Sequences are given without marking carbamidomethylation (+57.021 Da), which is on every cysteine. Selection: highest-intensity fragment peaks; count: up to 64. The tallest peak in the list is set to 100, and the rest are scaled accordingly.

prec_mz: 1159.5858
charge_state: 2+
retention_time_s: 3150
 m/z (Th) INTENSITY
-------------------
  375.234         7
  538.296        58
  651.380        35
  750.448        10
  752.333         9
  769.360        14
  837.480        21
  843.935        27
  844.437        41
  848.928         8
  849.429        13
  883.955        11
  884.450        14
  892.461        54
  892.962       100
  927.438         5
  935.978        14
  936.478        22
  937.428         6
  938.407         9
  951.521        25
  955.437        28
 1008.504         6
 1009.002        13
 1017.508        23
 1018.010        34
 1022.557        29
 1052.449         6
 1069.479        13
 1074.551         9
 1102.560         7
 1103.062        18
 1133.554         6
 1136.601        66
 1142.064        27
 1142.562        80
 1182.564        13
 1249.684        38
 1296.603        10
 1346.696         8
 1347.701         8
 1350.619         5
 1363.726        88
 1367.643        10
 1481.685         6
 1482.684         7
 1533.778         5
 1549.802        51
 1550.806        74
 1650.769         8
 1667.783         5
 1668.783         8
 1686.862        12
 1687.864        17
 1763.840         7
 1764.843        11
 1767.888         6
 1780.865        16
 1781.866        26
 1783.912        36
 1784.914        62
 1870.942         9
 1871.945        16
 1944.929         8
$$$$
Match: NGIYSPHWNLNANSVIYVTR
Chance of being right: 99%
Mods: none
Formula: C105H156N30O30
Intensity explained: 89%
Cleavages seen: 16 of 19
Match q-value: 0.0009
Precursor neutral mass: 2317.157 Da
Order not fixed by the main ion series: G2-I3, V18-R20
Peak annotations:
- 375.234: y3
- 538.296: y4
- 651.380: y5
- 750.448: y6
- 752.333: b7-NH3
- 769.360: b7
- 837.480: y7
- 843.935: y14²⁺
- 844.437: y14²⁺ isotope
- 883.955: y15-NH3²⁺
- 884.450: y15-NH3²⁺ isotope
- 892.461: y15²⁺
- 892.962: y15²⁺ isotope
- 927.438: a8
- 935.978: y16²⁺
- 936.478: y16²⁺ isotope
- 937.428: b8-H2O
- 938.407: b8-NH3
- 951.521: y8
- 955.437: b8
- 1008.504: y17-H2O²⁺
- 1009.002: y17-NH3²⁺
- 1017.508: y17²⁺
- 1018.010: y17²⁺ isotope
- 1022.557: y9
- 1052.449: b9-NH3
- 1069.479: b9
- 1102.560: y19²⁺
- 1103.062: y19²⁺ isotope
- 1136.601: y10
- 1182.564: b10
- 1249.684: y11
- 1296.603: b11
- 1346.696: y12-NH3
- 1347.701: y12-NH3 isotope
- 1350.619: b12-NH3
- 1363.726: y12
- 1367.643: b12
- 1481.685: b13
- 1482.684: b13 isotope
- 1549.802: y13
- 1550.806: y13 isotope
- 1650.769: b15-NH3
- 1667.783: b15
- 1668.783: b15 isotope
- 1686.862: y14
- 1687.864: y14 isotope
- 1763.840: b16-NH3
- 1764.843: b16-NH3 isotope
- 1780.865: b16
- 1781.866: b16 isotope
- 1783.912: y15
- 1784.914: y15 isotope
- 1870.942: y16
- 1871.945: y16 isotope

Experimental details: Digest: trypsin. Instrument: LTQ Orbitrap, CID.